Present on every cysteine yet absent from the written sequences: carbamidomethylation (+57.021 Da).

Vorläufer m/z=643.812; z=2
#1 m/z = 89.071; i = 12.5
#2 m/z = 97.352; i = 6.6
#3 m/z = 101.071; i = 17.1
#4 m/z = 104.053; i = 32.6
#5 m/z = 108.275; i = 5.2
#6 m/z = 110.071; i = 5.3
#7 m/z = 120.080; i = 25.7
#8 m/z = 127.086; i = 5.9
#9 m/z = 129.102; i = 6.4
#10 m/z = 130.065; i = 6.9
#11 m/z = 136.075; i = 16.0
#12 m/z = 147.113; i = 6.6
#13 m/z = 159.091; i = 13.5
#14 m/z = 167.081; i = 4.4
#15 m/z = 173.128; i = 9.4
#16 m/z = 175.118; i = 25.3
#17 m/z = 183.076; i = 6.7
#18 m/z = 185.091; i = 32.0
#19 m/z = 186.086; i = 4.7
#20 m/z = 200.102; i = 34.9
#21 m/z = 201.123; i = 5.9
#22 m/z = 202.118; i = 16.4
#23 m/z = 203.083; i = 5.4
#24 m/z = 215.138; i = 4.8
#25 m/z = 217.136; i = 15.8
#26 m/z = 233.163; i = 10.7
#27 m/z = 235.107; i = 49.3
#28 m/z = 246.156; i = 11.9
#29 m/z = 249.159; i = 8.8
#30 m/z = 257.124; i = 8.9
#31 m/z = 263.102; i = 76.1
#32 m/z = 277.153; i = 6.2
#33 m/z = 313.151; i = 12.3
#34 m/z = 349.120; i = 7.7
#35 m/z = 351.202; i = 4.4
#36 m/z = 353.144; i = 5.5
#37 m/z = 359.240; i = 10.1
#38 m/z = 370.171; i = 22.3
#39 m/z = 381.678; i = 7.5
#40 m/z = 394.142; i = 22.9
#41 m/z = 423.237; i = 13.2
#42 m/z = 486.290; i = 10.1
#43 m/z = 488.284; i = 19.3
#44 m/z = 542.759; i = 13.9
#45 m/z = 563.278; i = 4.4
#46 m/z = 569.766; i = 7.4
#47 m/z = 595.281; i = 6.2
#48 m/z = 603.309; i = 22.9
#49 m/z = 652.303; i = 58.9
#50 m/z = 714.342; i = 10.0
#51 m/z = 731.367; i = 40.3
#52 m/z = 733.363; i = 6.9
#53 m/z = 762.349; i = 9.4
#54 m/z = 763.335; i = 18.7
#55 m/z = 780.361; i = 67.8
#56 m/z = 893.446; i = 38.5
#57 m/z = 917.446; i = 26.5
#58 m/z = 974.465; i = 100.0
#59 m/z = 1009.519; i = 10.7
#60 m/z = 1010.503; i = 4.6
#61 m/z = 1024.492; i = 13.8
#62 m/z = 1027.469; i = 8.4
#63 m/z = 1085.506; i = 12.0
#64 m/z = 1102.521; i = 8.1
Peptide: (+42.01)-AAQGWQDELAR
Confidence: 99%
Mods: acetylation on the N-terminus
Formula: C55H83N17O19
Theoretical neutral mass: 1285.6051 Da
Intensity explained: 37%
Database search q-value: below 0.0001
Precursor neutral mass: 1285.609 Da
Peak assignments: y1 at 175.12, y2 at 246.16, y3 at 359.24, y4 at 488.28, y5 at 603.31, y6 at 731.37, y7 at 917.45, y8 at 974.47, y9 at 1102.52, b2 at 185.09, b3 at 313.15, b4 at 370.17, y6-NH3 at 714.34, y9-NH3 at 1085.51, y9-H2O++ at 542.76, b2-H2O at 167.08, b4-NH3 at 353.14, int. AQG at 257.12, imm. Q at 101.07, imm. W at 159.09
Likely interfering peptide: DFMIQGGDFTR (2+, m/z 643.80): b2 at 263.10, b3 at 394.14, y3 at 423.24, y5 at 595.28, y6 at 652.30, y7 at 780.36, y8 at 893.45, y9 at 1024.49

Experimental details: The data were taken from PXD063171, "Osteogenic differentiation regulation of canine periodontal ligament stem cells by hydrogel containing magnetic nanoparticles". The specimen is from Canis lupus lupus. The study tests whether an injectable silk fibroin hydrogel containing magnetic nanohydroxyapatite and/or osteogenic growth peptide promotes osteogenic differentiation of canine periodontal ligament stem cells. Proteomics of cells cultured with the different hydrogel formulations was used to identify the signalling pathways involved. Experimental condition: material: periodontal ligament stem cells. The peptides come from proteins digested with trypsin. Data were collected on Q Exactive.